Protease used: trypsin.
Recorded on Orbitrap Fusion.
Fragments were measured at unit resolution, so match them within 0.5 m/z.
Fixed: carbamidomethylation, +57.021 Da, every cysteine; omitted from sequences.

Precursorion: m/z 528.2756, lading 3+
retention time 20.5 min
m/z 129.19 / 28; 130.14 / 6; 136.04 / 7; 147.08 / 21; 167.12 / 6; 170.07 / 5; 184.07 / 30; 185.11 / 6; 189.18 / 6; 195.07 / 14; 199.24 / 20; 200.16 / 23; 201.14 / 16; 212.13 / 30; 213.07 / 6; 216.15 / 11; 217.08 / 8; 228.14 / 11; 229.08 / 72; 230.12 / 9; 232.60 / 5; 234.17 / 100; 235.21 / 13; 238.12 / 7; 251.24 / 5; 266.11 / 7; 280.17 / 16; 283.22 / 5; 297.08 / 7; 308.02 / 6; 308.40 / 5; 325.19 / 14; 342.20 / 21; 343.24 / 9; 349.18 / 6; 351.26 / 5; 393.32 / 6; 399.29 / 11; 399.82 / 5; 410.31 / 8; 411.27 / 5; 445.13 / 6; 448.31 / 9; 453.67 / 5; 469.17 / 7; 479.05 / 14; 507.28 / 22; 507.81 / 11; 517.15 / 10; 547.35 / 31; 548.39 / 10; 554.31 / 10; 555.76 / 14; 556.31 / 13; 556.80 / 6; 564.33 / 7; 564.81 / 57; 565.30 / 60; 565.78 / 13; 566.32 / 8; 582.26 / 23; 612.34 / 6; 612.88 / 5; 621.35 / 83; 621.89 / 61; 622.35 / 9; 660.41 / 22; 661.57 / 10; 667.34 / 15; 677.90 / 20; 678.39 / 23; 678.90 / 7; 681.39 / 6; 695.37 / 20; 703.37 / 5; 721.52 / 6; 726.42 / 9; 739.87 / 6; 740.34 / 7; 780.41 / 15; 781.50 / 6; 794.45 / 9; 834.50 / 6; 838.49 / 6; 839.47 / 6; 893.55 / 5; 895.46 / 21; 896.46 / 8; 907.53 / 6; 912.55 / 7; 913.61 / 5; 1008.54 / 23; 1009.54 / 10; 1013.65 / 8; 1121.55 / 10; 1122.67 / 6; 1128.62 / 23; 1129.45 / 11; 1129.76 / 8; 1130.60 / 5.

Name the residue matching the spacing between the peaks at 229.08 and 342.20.
The gap amounts to 113.12; the matching residue is leucine or isoleucine (L/I) at residue mass 113.08.

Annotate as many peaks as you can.
147.08  y1
212.13  b2-NH3
216.15  y2-H2O
229.08  b2
234.17  y2
325.19  b3-NH3
342.20  b3
349.18  y3
399.29  y7++
448.31  y4
507.28  y9++
547.35  y5
548.39  y5 13C
564.81  y10++
621.35  y11++
660.41  y6
661.57  y6 13C
677.90  y12++
780.41  y7-NH3
781.50  y7-NH3 13C
895.46  y8-NH3 or a8
912.55  y8
913.61  y8 13C
1013.65  y9
1128.62  y10
1129.45  y10 13C

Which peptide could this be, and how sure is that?
NNIIDTDHIVVDSK, secure

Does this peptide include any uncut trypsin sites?
No.